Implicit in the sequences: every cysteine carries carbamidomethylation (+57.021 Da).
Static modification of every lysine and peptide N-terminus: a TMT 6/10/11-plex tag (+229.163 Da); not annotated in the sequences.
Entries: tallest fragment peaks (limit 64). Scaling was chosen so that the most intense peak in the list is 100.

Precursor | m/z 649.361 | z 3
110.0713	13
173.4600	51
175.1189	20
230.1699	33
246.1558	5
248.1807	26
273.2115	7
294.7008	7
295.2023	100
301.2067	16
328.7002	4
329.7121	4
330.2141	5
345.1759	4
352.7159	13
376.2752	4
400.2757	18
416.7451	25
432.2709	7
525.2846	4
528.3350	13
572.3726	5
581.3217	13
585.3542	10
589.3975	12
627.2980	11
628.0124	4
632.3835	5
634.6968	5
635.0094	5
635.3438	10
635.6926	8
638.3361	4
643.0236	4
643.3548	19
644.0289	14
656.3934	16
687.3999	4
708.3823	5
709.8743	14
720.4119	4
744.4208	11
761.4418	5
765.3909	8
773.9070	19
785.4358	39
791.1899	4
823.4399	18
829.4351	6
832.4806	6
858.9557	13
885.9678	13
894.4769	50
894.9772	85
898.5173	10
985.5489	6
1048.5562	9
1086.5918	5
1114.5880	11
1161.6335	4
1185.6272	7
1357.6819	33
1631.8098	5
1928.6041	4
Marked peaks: 175.1189 = y1 | 589.3975 = y3 | 295.2023 = y3^2 | 352.7159 = y4^2 | 761.4418 = y5 | 832.4806 = y6 | 416.7451 = y6^2 | 1048.5562 = y8 | 1161.6335 = y9 | 581.3217 = y9^2 | 709.8743 = y12^2 | 773.9070 = y13^2 | 823.4399 = y14^2 | 301.2067 = b1 | 400.2757 = b2 | 528.3350 = b3 | 585.3542 = b4 | 656.3934 = b5 | 785.4358 = b6 | 898.5173 = b7 | 985.5489 = b8 | 1114.5880 = b9 | 1185.6272 = b10 | 1357.6819 = b12 | 572.3726 = y3-NH3 | 687.3999 = y4-NH3 | 744.4208 = y5-NH3 | 765.3909 = y13-NH3^2 | 273.2115 = a1 | 1086.5918 = a9 | 643.3548 = precursor-H2O^3 | 230.1699 = whole tag
Peptide candidates:
1) AVQGAELSEAGN(+0.98)GKR, 0.99
Theoretical neutral mass: 1945.0634 Da | Matched intensity: 57% | Cleavages seen: 13 of 14 | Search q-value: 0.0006 | Protein match: Zinc finger ZZ-type and EF-hand domain-containing protein 1 (ZZEF1, O43149) | Position in protein: 1994-2008 | Protein's organism: Homo sapiens | Observed mass: 1945.061 Da

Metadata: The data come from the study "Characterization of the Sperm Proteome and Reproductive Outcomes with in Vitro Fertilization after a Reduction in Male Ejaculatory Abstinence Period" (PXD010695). The analysed material came from Homo sapiens. Sample details: material: sperm from semen; clinical group: normal. The protease here was trypsin. Data were collected with HCD fragmentation on Orbitrap Fusion.